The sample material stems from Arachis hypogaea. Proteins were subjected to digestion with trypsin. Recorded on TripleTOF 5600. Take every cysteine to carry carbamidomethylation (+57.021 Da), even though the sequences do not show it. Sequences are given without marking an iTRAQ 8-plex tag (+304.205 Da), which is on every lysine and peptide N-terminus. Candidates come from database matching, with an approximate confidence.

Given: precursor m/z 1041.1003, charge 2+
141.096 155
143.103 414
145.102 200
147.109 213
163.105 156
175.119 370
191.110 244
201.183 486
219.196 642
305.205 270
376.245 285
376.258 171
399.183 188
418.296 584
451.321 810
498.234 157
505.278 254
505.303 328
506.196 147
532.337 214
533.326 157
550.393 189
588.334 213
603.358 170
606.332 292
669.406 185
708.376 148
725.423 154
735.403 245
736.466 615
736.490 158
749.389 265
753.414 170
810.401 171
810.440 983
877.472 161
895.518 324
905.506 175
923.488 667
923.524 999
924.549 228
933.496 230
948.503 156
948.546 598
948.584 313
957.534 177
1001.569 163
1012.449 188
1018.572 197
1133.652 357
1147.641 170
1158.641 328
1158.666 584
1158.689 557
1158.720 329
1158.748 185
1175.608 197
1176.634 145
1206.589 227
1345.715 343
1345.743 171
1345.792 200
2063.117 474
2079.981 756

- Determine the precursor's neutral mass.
  Mass (neutral) 2080.186 Da, computed as (m/z − 1.00728) × 2.

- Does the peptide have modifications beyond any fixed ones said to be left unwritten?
  No, none.

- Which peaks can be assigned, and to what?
  b1 = 376.245 | y1 = 451.321 | b2 = 505.303 | y2 = 550.393 | b3-H2O = 588.334 | b3 = 606.332 | int PIPDWV = 708.376 | b4-H2O = 735.403 | y3 = 736.466 | b4 = 753.414 | b5 = 810.440 | a6 = 895.518 | b6-H2O = 905.506 | b6 = 923.524 | y5 = 948.546 | b8 = 1133.652 | y7 = 1158.689 | b10 = 1345.743

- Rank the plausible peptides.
  AETFGIPIPDWVK
Certainty: 99%
Lower-ranked matches: none in contention

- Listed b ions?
  b1, b2, b3, b4, b5, b6, b8 and b10.

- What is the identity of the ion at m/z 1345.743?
  The peak at m/z 1345.743 belongs to b10, i.e. the first 10 residues (AETFGIPIPD), charge 1+.

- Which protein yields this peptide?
  E1 ubiquitin-activating enzyme (Ahy_A07g032472, A0A445C6Y4), residues 904 to 916.

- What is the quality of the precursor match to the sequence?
  m/z (calc) = 1041.0982; error = +2.0 ppm.